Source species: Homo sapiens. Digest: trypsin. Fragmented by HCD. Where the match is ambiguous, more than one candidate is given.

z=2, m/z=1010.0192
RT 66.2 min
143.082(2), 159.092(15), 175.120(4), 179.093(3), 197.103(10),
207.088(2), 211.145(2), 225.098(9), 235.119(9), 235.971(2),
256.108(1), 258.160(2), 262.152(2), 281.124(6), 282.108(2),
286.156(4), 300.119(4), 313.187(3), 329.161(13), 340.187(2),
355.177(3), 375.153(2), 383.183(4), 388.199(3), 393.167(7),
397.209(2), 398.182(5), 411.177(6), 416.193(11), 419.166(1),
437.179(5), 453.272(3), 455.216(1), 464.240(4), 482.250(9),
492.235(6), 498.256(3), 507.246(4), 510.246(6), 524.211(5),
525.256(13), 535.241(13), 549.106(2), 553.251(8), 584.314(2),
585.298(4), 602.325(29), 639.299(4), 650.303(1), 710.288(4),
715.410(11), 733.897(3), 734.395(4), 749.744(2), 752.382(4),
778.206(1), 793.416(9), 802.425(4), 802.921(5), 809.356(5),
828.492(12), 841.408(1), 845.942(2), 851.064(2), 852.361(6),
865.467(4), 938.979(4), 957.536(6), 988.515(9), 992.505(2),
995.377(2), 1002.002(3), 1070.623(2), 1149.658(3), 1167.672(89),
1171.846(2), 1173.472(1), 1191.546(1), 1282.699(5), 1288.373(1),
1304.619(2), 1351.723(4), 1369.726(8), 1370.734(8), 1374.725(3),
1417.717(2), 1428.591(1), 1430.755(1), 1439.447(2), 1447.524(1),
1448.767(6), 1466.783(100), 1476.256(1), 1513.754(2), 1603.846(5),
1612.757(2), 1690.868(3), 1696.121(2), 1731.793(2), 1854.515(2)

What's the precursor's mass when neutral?
2018.024 Da; that is (m/z − 1.00728) times 2.

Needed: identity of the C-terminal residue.
Arginine (R).

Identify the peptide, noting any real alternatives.
[+43.0058]-VWSHPSDPLEILPSGVSR
Certainty: 0.99

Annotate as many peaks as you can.
1466.783 (y14); 1167.672 (y11); 602.325 (y6); 159.092 (imm. W); 535.241 (b4-H2O); 525.256 (a4); 329.161 (b2); 828.492 (y8); 715.410 (y7); 416.193 (b3); 197.103 (int SH-CO); 235.119 (int HP); 225.098 (int SH); 793.416 (y15-H2O^2); 1370.734 (y13 13C); 553.251 (b4); 1369.726 (y13); 393.167 (int WSH-H2O); 411.177 (int WSH); 957.536 (y9); 1448.767 (y14-H2O); 852.361 (b7); 1282.699 (y12); 802.921 (y15^2 13C); 437.179 (int HPSD); 398.182 (b3-H2O); 1603.846 (y15); 734.395 (y14^2 13C); 639.299 (int PSDPLE); 802.425 (y15^2); 585.298 (y6-NH3); 1351.723 (y13-H2O); 300.119 (int PSD); 175.120 (y1); 938.979 (y17^2); 733.897 (y14^2); 388.199 (a3); 453.272 (int PLEI); 1690.868 (y16); 1149.658 (y11-H2O); 340.187 (int PLE); 143.082 (b1); 262.152 (y2); 211.145 (int PL); 207.088 (int SH-H2O); 584.314 (y6-H2O); 1417.717 (b12); 1304.619 (b11); 282.108 (int PSD-H2O); 845.942 (y16^2); 1070.623 (y10); 1191.546 (b10); 650.303 (b5); 455.216 (int DPLE)

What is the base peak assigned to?
m/z 1466.783 is assigned as y14, that is, the last 14 residues (PSDPLEILPSGVSR), charge 1+.

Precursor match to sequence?
The calculated m/z equals 1010.0183; accordingly, the error equals +0.8 ppm.

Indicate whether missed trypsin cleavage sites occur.
The peptide contains none.